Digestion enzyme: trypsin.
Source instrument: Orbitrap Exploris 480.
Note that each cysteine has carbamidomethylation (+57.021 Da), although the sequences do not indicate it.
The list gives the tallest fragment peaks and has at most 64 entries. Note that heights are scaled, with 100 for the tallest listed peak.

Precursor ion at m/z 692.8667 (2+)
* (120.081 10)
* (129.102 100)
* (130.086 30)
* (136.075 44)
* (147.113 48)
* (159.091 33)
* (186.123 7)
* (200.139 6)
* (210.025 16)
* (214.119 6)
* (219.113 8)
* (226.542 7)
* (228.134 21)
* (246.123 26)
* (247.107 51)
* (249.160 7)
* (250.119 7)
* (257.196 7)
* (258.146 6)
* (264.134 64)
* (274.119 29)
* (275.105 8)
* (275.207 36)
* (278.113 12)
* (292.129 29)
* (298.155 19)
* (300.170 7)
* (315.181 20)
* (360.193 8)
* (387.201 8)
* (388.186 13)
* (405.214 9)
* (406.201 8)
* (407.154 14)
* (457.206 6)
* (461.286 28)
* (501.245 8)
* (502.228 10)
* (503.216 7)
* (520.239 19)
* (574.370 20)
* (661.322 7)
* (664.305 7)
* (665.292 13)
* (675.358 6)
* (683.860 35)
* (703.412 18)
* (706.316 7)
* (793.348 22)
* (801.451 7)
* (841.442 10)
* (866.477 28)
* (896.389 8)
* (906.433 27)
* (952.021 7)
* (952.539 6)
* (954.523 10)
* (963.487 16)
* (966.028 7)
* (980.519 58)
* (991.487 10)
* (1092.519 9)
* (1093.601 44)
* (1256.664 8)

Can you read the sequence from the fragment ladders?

Neutral mass 1383.719 Da (precursor m/z 692.8667, 2+).

y ions, from the C-terminus, starting at water plus a proton (19.018):
y1 147.113: +128.095 = K
y2 275.207: +128.094 = K
y3 461.286: +186.079 = W
y4 574.370: +113.084 = L/I
y5 703.412: +129.042 = E
y6 866.477: +163.065 = Y
y7 980.519: +114.042 = N
y8 1093.601: +113.082 = L/I
y9 1256.664: +163.063 = Y
Subtract the last y ion from the whole peptide (MH+): 128.06 = Q

b series, N-terminal residue first, counted from a proton (1.007):
b2 292.129: +291.122 = maybe Q + Y; order not shown
b3 405.214: +113.085 = L/I

The peptide assignment is QYINYELWKK, for which the calculated mass is 1383.719 Da. Telling L from I takes more than these masses.

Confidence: 0.99
Explained peaks:
129.10,y1-18
130.09,y1-17
136.08,imm. Y
147.11,y1
159.09,imm. W
200.14,internal IN-28
228.13,internal IN
250.12,internal NY-28
257.20,y2-18
264.13,a2
274.12,b2-18
275.11,b2-17
275.21,y2
278.11,internal NY
292.13,b2
300.17,internal LW
315.18,internal WK
387.20,b3-18
388.19,b3-17
405.21,b3
407.15,internal NYE
461.29,y3
501.25,b4-18
502.23,b4-17
520.24,internal INYE
574.37,y4
664.31,b5-18
665.29,b5-17
683.86,parent-18^2
703.41,y5
793.35,b6-18
866.48,y6
906.43,b7-18
963.49,y7-17
980.52,y7
1092.52,b8-18
1093.60,y8
1256.66,y9